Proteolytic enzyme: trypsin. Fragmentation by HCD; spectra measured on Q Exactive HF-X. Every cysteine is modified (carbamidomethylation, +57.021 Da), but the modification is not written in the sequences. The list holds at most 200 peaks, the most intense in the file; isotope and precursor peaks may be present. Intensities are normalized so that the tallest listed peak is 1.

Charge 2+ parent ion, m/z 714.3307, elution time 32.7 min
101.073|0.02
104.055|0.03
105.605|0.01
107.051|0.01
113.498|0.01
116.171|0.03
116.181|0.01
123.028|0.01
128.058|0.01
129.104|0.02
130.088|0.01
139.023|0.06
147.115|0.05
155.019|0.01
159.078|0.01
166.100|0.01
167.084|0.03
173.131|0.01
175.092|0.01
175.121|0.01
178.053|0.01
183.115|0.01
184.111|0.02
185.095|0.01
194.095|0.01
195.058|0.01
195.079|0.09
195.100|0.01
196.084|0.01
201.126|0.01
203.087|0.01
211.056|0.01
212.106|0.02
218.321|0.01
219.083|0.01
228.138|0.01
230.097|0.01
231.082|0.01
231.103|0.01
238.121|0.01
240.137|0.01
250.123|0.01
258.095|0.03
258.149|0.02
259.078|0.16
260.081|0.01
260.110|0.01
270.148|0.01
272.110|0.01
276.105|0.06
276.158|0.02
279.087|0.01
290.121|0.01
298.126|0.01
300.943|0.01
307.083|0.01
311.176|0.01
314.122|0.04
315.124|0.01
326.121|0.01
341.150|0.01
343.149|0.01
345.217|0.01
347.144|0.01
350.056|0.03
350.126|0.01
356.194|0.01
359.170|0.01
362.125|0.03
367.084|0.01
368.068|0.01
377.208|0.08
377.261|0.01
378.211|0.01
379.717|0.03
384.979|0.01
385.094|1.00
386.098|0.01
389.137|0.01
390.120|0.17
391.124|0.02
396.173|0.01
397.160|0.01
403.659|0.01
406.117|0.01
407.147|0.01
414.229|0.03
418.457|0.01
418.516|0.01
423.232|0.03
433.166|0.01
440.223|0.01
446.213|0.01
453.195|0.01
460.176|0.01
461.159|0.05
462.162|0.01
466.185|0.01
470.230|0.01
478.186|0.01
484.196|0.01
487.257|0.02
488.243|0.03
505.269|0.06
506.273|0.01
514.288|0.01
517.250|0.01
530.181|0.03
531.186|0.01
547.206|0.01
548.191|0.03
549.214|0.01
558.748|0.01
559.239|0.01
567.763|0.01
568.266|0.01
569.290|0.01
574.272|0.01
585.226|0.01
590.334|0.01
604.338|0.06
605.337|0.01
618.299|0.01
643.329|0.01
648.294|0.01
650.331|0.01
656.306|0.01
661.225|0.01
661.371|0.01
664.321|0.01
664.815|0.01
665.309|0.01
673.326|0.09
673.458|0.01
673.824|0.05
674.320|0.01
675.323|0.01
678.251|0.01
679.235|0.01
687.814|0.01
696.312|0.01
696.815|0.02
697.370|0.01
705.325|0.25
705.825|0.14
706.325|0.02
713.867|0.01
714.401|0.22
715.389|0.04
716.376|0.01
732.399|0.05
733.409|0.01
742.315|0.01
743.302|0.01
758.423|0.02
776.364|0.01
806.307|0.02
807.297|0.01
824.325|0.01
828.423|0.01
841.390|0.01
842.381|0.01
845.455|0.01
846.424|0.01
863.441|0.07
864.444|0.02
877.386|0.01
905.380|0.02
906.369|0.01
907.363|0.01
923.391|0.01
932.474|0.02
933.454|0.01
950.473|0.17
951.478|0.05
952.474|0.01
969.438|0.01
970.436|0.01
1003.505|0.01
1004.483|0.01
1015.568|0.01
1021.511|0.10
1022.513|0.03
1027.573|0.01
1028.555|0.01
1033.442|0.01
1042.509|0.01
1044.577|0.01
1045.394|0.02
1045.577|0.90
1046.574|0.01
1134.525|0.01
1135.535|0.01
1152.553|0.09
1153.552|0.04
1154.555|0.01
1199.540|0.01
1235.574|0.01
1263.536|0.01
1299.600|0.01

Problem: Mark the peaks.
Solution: parent-H2O++ (705.325), y8 (950.473), b3-NH3 (390.120), b2-NH3 (259.078), parent-H2O++ 13C (705.825), y9 (1021.511), y10 (1152.553), y3 (377.208), y7 (863.441), y4 (505.269), y5 (604.338), b2 (276.105), y6 (732.399), y8 13C (951.478), b4-NH3 (461.159), y1 (147.115), y10 13C (1153.552), y9 13C (1022.513), b5-NH3 (548.191), b2-H2O (258.095), y4-NH3 (488.243), imm. M (104.055), y4-H2O (487.257), a1 (101.073), y2 (276.158), y1-H2O (129.104), y7 13C (864.444), b7-H2O (806.307), y2-H2O (258.149), parent-H2O++ 13C2 (706.325), b3-NH3 13C (391.124), b2-CH4SO (212.106), b8-H2O (905.380), b4-H2O (460.176), b3 (407.147), b8-NH3 (906.369), y8-NH3 (933.454), b3-H2O (389.137), y5 13C (605.337), y1-NH3 (130.088), b7-NH3 (807.297), y6 13C (733.409), b9-H2O (1033.442), b2-NH3 13C (260.081), internal-MAS (290.121), y9-H2O (1003.505), internal-SMQ (347.144), internal-MAS-H2O (272.110), y4 13C (506.273), b4-NH3 13C (462.162), internal-SMQV (446.213), b6-H2O (678.251), y3 13C (378.211), y8 13C2 (952.474), b11-H2O (1263.536), y9-NH3 (1004.483), b4 (478.186), b3-CH4SO (343.149), y10 13C2 (1154.555), b6-NH3 (679.235), b5-H2O (547.206), y11 (1299.600), b7 (824.325), internal-M(+15.99)MA (350.126), b8 (923.391)

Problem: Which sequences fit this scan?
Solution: QM(+15.99)MASMQVQTEK [firm]

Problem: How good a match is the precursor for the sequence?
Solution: A theoretical m/z of 714.3200 puts the error at +15.0 ppm.